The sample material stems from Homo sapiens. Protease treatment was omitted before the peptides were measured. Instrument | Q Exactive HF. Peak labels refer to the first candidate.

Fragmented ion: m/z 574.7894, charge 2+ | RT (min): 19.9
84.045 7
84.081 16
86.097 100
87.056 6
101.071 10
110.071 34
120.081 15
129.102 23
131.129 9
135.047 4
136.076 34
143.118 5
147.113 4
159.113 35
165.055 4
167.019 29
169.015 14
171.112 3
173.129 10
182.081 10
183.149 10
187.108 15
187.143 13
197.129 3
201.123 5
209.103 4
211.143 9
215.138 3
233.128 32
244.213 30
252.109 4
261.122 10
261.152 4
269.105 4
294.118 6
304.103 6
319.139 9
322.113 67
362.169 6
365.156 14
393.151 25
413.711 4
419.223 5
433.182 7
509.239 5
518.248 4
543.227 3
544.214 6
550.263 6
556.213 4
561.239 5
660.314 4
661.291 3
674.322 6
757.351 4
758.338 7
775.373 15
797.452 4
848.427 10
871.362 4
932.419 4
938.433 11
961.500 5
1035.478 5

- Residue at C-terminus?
  Tyrosine, written Y.

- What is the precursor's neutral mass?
  Taking the proton mass 1.00728 off the m/z and then multiplying by 2 gives 1147.564 Da.

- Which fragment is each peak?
  182.081 is y1+ | 319.139 is y2+ | 433.182 is y3+ | 561.239 is y4+ | 674.322 is y5+ | 775.373 is y6+ | 938.433 is y7+ | 1035.478 is y8+ | 518.248 is y8++ | 211.143 is b2+ | 543.227 is y4-H2O+ | 544.214 is y4-NH3+ | 758.338 is y6-NH3+ | 509.239 is y8-H2O++ | 183.149 is a2+ | 362.169 is internal PYT | 84.045 is Q-NH3 immonium | 86.097 is L/I immonium | 87.056 is N immonium | 101.071 is Q immonium | 110.071 is H immonium | 136.076 is Y immonium

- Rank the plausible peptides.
  1. IPYTLQNHY | near certain, 99%

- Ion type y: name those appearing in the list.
  y1, y2, y3, y4, y5, y6, y7 and y8.